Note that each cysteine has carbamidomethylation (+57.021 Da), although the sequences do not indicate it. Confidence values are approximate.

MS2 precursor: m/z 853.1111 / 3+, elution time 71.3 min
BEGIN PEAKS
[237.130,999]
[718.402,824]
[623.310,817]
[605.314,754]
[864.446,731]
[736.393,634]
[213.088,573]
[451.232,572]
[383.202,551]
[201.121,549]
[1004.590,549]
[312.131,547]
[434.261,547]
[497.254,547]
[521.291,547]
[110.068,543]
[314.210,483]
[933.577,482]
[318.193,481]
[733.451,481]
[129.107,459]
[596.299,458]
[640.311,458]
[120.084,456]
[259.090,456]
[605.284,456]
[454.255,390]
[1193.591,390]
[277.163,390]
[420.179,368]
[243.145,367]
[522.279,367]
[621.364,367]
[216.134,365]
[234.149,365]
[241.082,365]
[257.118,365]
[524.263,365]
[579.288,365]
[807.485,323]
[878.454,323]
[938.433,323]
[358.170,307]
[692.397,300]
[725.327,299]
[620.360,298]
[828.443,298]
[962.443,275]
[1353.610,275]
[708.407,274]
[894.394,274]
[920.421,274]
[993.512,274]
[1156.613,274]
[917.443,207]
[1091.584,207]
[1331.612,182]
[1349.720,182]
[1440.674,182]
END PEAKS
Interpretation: HVVDATLQEEACSLASLLVSVTSK
Estimated probability: 99%
PTMs: only the fixed ones
Chemical formula: C109H185N29O39S
Monoisotopic mass: 2556.3105 Da
Error: +0.4 ppm
Backbone bonds with an ion: 16 of 23
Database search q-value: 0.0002
Assigned peaks: y(2) +SK at 234.15 | y(4) +VT at 434.26 | y(5) +S at 521.29 | y(6) +V at 620.36 | y(7) +L at 733.45 | y(9) +SL at 933.58 | y(10) +A at 1004.59 | y(14)^2 at 718.40 | b(2) +HV at 237.13 | b(4) +VD at 451.23 | b(6) +AT at 623.31 | b(7) +L at 736.39 | b(8) +Q at 864.45 | b(9) +E at 993.51 | b(9)^2 at 497.25 | b(11) +EA at 1193.59 | b(12) +C at 1353.61 | y(2)-H2O at 216.13 | b(2)-H2O^2 at 110.07 | b(3)-H2O at 318.19 | b(6)-H2O at 605.31 | a(7) at 708.41 | int. SL at 201.12 | int. EE-H2O at 241.08 | int. EE at 259.09

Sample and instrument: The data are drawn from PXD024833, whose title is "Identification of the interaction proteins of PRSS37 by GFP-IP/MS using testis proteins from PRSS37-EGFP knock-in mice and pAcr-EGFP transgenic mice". Source organism: Mus musculus. Sample details: material: testis; genotype: PRSS37-EGFP knock-in heterozygous; extract: anti-GFP immunoprecipitation. Peptides were produced with trypsin as the protease. Instrument | TripleTOF 5600.